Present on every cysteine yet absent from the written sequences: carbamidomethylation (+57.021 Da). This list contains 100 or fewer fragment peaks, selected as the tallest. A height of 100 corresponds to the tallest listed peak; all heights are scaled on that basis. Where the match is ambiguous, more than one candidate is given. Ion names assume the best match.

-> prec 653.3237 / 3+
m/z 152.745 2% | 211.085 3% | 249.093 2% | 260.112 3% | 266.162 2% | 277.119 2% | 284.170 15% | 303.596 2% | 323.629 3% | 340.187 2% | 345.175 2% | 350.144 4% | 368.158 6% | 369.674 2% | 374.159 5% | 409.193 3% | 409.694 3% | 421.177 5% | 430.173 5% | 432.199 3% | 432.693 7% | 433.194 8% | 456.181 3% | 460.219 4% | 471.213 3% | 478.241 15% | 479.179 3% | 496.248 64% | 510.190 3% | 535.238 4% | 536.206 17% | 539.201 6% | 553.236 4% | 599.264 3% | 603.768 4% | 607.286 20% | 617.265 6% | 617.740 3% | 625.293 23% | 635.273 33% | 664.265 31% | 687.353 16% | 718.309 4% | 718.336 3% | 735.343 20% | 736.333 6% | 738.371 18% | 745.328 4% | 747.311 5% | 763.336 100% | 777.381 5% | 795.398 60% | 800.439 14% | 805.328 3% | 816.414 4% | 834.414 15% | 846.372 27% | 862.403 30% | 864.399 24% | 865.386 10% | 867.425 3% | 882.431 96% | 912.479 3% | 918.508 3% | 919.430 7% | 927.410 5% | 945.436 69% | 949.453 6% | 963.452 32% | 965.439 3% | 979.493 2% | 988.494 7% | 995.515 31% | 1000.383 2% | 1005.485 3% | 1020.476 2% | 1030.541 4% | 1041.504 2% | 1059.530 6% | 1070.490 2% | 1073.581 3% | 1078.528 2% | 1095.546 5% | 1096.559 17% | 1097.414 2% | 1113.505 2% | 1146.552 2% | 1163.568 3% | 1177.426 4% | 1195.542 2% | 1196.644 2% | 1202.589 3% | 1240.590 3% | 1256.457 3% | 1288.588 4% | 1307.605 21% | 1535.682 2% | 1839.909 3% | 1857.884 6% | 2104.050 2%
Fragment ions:
y2 +HK 284.170
y4 +PD 496.248
y5 +E 625.293
y6 +L 738.371
y7 +G 795.398
y8 +S 882.431
y9 +I 995.515
y10 +T 1096.559
b6 635.273
b7 +Q 763.336
b8 +V 862.403
b9 +T 963.452
b11 +IS 1163.568
y2-H2O 266.162
y4-H2O 478.241
y5-H2O 607.286
y7-H2O 777.381
b6-H2O 617.265
b7-H2O 745.328
b9-H2O 945.436
b12-H2O 1202.589
a7 735.343
a8 834.414
internal LEP 340.187
internal PDH 350.144
internal HEDQ 510.190
internal PGHED 536.206
internal PGHEDQ 664.265
First choice: VPGHEDQVTISGLEPDHK
ID confidence: high, 99%
Elemental formula: C84H132N24O30 | Error: -2.5 ppm | Share of listed intensity explained: 68% | Residues the ladder does not order: V1-D6, P15-D16, H17-K18

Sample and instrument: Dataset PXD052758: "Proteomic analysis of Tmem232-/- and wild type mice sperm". This sample is of Mus musculus origin. The sample: material: sperm from caudal epididymis; time: 8 weeks old; multiplexed genotypes: Tmem232 knockout and wild type. Cleaved with trypsin. Instrument: timsTOF Pro. Peaks come from MaxQuant's processed lists, in which most multiply charged fragments are given as 1+.